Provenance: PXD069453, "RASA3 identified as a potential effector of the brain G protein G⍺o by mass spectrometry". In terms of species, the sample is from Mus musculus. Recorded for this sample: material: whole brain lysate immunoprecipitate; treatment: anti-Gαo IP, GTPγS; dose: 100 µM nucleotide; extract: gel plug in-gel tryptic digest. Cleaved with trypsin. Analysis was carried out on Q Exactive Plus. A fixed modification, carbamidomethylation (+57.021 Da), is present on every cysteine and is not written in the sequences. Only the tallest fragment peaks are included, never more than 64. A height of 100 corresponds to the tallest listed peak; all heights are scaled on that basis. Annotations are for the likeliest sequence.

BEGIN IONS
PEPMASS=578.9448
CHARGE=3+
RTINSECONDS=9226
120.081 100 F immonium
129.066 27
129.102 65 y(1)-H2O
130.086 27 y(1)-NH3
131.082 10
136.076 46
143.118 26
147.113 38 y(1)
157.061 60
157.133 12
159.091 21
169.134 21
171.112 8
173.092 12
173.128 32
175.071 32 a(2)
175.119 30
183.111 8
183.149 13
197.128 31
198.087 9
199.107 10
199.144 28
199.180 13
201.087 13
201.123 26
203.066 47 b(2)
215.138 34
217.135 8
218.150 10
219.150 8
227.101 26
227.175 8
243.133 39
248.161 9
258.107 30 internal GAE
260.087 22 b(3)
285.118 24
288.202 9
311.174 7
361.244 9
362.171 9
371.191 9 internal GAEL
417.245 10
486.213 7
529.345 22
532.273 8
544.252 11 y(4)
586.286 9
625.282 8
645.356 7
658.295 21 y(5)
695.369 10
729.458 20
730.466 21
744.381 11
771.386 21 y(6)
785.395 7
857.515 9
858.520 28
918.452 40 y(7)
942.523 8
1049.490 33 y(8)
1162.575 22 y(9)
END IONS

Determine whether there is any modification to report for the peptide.
No reportable modification.

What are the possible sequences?
SDGAELLMFLNHMEK (99%)

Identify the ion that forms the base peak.
The ion observed at m/z 120.081 is F immonium. It represents the immonium ion of phenylalanine.

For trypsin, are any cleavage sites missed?
None present.

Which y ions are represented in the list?
y1, y4, y5, y6, y7, y8 and y9.

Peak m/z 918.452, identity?
Identity of m/z 918.452: y(7) - the last 7 residues (FLNHMEK), charge 1+.